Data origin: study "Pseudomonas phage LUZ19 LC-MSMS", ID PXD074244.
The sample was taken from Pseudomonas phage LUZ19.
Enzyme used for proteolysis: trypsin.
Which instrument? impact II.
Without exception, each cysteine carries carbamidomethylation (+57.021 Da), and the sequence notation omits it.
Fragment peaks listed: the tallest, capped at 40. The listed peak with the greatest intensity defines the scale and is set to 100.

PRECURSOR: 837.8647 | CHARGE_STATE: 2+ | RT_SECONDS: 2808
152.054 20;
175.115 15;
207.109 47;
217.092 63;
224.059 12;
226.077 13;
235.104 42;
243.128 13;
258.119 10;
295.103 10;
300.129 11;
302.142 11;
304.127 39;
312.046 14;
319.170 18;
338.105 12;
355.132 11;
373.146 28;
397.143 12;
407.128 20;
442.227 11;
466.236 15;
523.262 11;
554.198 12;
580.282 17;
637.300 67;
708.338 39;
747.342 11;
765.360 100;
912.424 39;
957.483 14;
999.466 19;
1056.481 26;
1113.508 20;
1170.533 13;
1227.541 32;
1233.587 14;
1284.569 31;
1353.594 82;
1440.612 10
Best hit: unassigned
Precursor neutral mass: 1673.715 Da